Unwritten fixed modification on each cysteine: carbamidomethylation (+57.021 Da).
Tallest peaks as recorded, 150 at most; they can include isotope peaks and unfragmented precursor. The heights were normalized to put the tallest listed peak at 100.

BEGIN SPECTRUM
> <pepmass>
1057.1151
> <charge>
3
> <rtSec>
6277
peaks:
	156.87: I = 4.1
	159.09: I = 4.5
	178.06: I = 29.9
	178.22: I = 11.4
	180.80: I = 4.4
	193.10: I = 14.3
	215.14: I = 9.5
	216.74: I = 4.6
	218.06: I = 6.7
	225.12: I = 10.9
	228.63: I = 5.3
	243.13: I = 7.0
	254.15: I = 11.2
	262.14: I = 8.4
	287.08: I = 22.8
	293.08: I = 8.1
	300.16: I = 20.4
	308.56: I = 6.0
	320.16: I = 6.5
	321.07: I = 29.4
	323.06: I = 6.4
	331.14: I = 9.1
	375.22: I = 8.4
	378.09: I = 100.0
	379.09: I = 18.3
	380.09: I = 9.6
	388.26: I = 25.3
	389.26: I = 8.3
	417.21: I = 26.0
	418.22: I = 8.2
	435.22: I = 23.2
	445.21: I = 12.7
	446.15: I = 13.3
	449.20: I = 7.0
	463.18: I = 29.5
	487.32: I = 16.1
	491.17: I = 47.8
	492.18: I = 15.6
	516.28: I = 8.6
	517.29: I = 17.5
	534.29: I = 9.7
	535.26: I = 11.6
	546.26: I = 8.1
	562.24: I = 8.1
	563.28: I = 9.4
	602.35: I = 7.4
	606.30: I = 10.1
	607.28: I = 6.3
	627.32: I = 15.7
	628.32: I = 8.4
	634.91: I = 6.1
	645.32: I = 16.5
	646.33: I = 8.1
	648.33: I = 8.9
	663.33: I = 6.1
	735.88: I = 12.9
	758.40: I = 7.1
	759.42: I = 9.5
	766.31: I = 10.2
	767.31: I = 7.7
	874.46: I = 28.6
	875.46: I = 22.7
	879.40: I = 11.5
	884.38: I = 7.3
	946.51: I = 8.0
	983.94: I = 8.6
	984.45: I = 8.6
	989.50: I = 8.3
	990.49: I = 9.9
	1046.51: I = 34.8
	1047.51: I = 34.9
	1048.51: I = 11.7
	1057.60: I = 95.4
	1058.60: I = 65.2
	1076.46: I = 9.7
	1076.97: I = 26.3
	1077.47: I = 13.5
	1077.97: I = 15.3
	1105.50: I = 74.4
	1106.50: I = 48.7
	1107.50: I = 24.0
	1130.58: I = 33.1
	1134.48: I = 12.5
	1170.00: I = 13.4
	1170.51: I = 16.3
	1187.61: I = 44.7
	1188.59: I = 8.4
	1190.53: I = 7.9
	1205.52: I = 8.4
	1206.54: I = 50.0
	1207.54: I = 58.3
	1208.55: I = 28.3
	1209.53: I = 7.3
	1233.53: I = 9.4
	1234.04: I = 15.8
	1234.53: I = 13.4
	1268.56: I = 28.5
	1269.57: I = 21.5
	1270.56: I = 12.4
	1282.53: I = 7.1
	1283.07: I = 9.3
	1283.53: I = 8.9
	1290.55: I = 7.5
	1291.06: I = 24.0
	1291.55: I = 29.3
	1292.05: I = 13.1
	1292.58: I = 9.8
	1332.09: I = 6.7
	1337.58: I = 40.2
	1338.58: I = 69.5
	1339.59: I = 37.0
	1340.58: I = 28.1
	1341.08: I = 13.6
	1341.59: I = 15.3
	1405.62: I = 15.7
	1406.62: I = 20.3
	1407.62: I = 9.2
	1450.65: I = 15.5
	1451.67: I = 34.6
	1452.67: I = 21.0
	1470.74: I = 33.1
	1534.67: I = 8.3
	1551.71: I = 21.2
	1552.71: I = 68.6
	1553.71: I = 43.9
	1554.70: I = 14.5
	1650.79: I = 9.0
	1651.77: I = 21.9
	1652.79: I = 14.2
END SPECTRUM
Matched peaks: 262.14: y2 +DK, 375.22: y3 +L, 535.26: y4 +C, 606.30: y5 +A, 766.31: y6 +C, 879.40: y7 +L, 1105.50: y9 +PE, 1268.56: y10 +Y, 1405.62: y11 +H, 1076.46: y17++, 1233.53: y21++, 1290.55: y22++ +N, 321.07: b2 +CC, 378.09: b3 +G, 491.17: b4 +L, 1282.53: b22++, 293.08: a2, 463.18: a4, 331.14: CGL internal, 159.09: imm(W), 379.09: b3 13C, 492.18: b4 13C, 767.31: y6 13C, 1106.50: y9 13C, 1107.50: y9 13C2, 1234.04: y21++ 13C, 1234.53: y21++ 13C2, 1269.57: y10 13C, 1406.62: y11 13C, 1407.62: y11 13C2
Likeliest peptide: CCGLVNGAADWGNNFQHYPELCACLDK
Probability correct: 99%
PTMs: only the fixed ones
Molecular formula: C134H197N39O43S4
Theoretical neutral mass: 3168.3310 Da
Precursor error: -2.4 ppm
Share of listed intensity explained: 26%
Bonds covered: 15 of 26
From protein: Tetraspanin-8 (TSPAN8, P19075)
Protein's organism: Homo sapiens
Precursor neutral mass: 3168.323 Da
Another precursor seems to contribute: ELGYVTLMCGDGTNDVGALK (2+, m/z 1057.00): 243.13: b2, 300.16: b3, 388.26: y4, 487.32: y5, 602.35: y6, 874.46: y9, 1046.51: y11, 1206.54: y12, 1337.58: y13, 1450.65: y14, 1551.71: y15

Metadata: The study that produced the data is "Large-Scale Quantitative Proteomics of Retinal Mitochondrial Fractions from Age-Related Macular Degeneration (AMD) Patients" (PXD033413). This sample is of Homo sapiens origin. Sample details: material: retinal pigment epithelium, organelle-enriched fraction; clinical group: early AMD (Minnesota Grading System stage 2). Peptides were generated by digestion with trypsin. Measurements were performed with Orbitrap Fusion Lumos as the instrument.